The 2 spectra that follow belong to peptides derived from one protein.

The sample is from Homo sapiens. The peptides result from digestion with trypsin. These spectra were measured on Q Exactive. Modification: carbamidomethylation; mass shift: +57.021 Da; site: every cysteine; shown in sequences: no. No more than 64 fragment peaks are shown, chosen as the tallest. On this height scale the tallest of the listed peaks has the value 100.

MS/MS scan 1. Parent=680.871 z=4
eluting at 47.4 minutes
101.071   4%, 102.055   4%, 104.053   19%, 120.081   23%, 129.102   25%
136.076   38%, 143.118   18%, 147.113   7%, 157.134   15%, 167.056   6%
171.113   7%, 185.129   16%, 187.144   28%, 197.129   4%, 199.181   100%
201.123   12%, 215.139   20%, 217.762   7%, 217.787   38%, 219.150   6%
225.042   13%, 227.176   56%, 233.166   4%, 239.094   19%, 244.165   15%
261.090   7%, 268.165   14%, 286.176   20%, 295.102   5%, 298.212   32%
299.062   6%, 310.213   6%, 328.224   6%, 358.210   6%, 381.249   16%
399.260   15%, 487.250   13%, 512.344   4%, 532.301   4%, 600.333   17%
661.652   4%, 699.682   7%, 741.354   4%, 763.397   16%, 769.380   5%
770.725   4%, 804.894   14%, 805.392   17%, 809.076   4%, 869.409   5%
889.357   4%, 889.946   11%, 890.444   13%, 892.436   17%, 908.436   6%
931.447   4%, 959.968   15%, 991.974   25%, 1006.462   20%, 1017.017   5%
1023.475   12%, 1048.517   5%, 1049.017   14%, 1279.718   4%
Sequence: LIALTLLGM(ox)GLALFRN(deam)HQSSYQTR [high]
Peak labels: 101.071 = immonium Q, 104.053 = immonium M, 120.081 = immonium F, 136.076 = immonium Y, 143.118 = internal-LG-CO, 157.134 = internal-IA-CO, 171.113 = internal-LG, 185.129 = internal-IA, 187.144 = internal-LT-CO, 197.129 = internal-LT-H2O, 199.181 = a2, 215.139 = internal-LT, 227.176 = b2, 268.165 = internal-ALT-H2O, 286.176 = internal-ALT, 298.212 = b3, 310.213 = internal-LTL-H2O, 328.224 = internal-LTL, 399.260 = internal-IALT, 512.344 = b5, 661.652 = y17+++, 741.354 = y6, 769.380 = y12++, 770.725 = y20+++, 804.894 = y13++, 805.392 = y13++ isotope, 869.409 = y7, 889.946 = y15++, 890.444 = y15++ isotope, 991.974 = y17++, 1006.462 = y8, 1048.517 = y18++

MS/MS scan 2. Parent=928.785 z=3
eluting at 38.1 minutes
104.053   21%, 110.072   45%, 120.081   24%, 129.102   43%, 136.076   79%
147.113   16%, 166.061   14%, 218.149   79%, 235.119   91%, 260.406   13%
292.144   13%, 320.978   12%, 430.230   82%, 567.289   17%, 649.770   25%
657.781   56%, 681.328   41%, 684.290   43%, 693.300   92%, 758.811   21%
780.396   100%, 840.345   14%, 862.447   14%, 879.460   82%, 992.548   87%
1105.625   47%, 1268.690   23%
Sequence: PHGISTFTDEDNAMYLLVVNHPDAK [very high]
Peak labels: 104.053 = immonium M, 110.072 = immonium H, 120.081 = immonium F, 129.102 = y1-H2O, 136.076 = immonium Y, 147.113 = y1, 218.149 = y2, 235.119 = b2, 292.144 = b3, 430.230 = y4, 567.289 = y5, 657.781 = b12++, 681.328 = y6, 684.290 = b13-H2O++, 693.300 = b13++, 758.811 = b14++, 780.396 = y7, 840.345 = b15++, 862.447 = y8-NH3, 879.460 = y8, 992.548 = y9, 1105.625 = y10, 1268.690 = y11

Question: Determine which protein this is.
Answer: Serum paraoxonase/arylesterase 1 (PON1, P27169).

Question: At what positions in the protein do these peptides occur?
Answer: LIALTLLGMGLALFRNHQSSYQTR (4-27), PHGISTFTDEDNAMYLLVVNHPDAK (114-138).

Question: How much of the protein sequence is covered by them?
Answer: Sequence coverage is 14% (49 of 355 residues).